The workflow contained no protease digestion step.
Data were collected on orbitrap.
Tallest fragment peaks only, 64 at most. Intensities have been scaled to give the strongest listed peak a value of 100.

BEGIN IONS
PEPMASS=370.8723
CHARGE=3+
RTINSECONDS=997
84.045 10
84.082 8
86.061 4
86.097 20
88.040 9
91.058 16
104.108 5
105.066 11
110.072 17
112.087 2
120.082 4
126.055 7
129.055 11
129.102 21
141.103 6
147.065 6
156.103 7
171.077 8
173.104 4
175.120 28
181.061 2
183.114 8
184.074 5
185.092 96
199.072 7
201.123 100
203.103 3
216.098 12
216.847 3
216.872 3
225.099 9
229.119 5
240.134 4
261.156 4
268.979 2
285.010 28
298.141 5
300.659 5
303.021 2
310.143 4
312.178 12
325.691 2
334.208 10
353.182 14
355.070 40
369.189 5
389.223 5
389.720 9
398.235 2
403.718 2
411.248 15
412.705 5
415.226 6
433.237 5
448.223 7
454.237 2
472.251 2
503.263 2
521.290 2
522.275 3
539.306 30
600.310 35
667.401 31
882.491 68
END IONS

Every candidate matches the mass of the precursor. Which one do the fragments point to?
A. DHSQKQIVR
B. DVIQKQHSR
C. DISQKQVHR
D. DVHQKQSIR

Option: C; peptide: DISQKQVHR. Per candidate, the matched b and y ions number 1 for A, 1 for B, 9 for C and 1 for D.

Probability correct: 99%
Assigned peaks: y1 175.120, y2 312.178, y3 411.248, y4 539.306, y5 667.401, y5^2+ 334.208, y6^2+ 398.235, y7 882.491, b2 229.119, y4-17 522.275, y5-17^2+ 325.691, y6-17^2+ 389.720, y7-17^2+ 433.237, b3-18 298.141, a1 88.040, a2 201.123, int SQ 216.098, int SQKQ 472.251, Q-17 immonium 84.045, K-17 immonium 84.082, L/I immonium 86.097, H immonium 110.072, R-17 immonium 112.087